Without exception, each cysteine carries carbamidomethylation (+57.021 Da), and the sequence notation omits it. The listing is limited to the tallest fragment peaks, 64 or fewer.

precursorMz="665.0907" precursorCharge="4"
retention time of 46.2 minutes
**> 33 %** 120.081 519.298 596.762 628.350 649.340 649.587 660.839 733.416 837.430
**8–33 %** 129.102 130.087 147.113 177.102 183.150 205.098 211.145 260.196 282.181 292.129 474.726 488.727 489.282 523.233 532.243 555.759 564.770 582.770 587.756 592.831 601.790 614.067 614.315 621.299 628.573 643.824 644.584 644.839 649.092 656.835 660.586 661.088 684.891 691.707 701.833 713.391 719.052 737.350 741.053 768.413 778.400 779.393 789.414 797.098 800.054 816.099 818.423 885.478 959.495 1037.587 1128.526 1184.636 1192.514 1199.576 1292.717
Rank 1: FGSFM[Oxidation]RPHSEPLAFPARPGGAGNIK, probability 99%
Modified residues: oxidation on M5 | Elemental formula: C120H181N35O32S | Theoretical neutral mass: 2656.3333 Da | Bond coverage: 13 of 24 | From protein: Heat shock protein beta-7 (HSPB7, Q9UBY9) | Precursor neutral mass: 2656.334 Da
Peaks accounted for: 147.113 (y1), 260.196 (y2), 713.391 (y8), 1037.587 (y11), 519.298 (y11(2+)), 592.831 (y12(2+)), 628.350 (y13(2+)), 684.891 (y14(2+)), 733.416 (y15(2+)), 489.282 (y15(3+)), 789.414 (y22(3+)), 818.423 (y23(3+)), 614.067 (y23(4+)), 837.430 (y24(3+)), 205.098 (b2), 292.129 (b3), 488.727 (b8(2+)), 532.243 (b9(2+)), 1192.514 (b10), 596.762 (b10(2+)), 701.833 (b12(2+)), 737.350 (b13(2+)), 1199.576 (b23(2+)), 800.054 (b23(3+)), 129.102 (y1-H2O), 130.087 (y1-NH3), 523.233 (b9-H2O(2+)), 1128.526 (b10-CH4SO), 587.756 (b10-H2O(2+)), 177.102 (a2), 649.092 (precursor-CH4SO(4+)), 660.586 (precursor-H2O(4+)), 660.839 (precursor-NH3(4+)), 183.150 (int PL-CO), 211.145 (int PL), 282.181 (int PLA), 120.081 (immonium F), 614.315 (y23(4+) iso1), 649.340 (precursor-CH4SO(4+) iso1), 649.587 (precursor-CH4SO(4+) iso2), 661.088 (precursor-NH3(4+) iso1)

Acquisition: Species sampled: Homo sapiens. Ion dissociation was performed by HCD.